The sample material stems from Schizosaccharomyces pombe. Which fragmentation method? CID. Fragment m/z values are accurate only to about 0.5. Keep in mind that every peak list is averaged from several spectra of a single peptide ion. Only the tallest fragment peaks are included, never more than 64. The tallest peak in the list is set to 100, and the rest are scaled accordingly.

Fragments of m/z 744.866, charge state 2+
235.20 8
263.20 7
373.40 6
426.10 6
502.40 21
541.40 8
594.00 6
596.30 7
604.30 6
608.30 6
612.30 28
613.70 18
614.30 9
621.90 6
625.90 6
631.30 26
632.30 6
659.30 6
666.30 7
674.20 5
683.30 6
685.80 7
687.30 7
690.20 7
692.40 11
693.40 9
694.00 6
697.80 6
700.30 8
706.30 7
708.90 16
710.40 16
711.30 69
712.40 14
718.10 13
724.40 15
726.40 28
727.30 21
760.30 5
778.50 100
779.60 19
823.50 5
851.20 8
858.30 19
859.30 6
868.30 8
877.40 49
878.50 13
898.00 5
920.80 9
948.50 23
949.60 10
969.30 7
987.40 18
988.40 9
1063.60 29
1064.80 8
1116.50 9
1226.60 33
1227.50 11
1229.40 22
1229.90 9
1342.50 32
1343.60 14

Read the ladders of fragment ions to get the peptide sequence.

At charge 2+, a precursor m/z of 744.866 gives a neutral mass of 1487.717 Da.

With water plus a proton (19.018) as the starting point, the y ladder from the C-terminus reads:
y? 373.40: +354.38 = an open gap
y? 502.40: +129.00 = E
y? 631.30: +128.90 = E
y? 778.50: +147.20 = F
y? 877.40: +98.90 = V
y? 948.50: +71.10 = A
y? 1063.60: +115.10 = D
y? 1226.60: +163.00 = Y
Last y -> MH+ (whole peptide): 262.12 = a mass that would fit D + F, or D + M(+15.99), or M + M, or V + Y

The b-ion series, read from the N-terminus, with a start of 1.007 (one proton):
b2 263.20: +262.19 = a mass that would fit D + F, or D + M(+15.99), or M + M, or V + Y
b3 426.10: +162.90 = Y
b4 541.40: +115.30 = D
b5 612.30: +70.90 = A
b6 711.30: +99.00 = V
b7 858.30: +147.00 = F
b8 987.40: +129.10 = E
b9 1116.50: +129.10 = E
b10 1229.40: +112.90 = L/I
b11 1342.50: +113.10 = L/I
Last b ion to whole peptide (MH+, less water): 128.21 = K/Q

Partial sequence: <262.19>YDAVFEELL(K/Q). L stands for leucine or isoleucine, which have the same mass.

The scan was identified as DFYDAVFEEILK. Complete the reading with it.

- DF: calculated 262.095, observed 262.19
The whole peptide comes to 1487.718 Da, against 1487.717 measured.

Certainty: very high, 99%
Annotation: 373.40 [y3], 502.40 [y4], 631.30 [y5], 778.50 [y6], 877.40 [y7], 948.50 [y8], 1063.60 [y9], 1226.60 [y10], 613.70 [y10^2], 687.30 [y11^2], 263.20 [b2], 426.10 [b3], 541.40 [b4], 612.30 [b5], 711.30 [b6], 858.30 [b7], 987.40 [b8], 1116.50 [b9], 1229.40 [b10], 1342.50 [b11], 760.30 [y6-18], 594.00 [b5-18], 969.30 [b8-18], 235.20 [a2], 683.30 [a6], 632.30 [y5 iso1], 712.40 [b6 iso1], 779.60 [y6 iso1], 859.30 [b7 iso1], 878.50 [y7 iso1], 949.60 [y8 iso1], 988.40 [b8 iso1], 1227.50 [y10 iso1], 1343.60 [b11 iso1]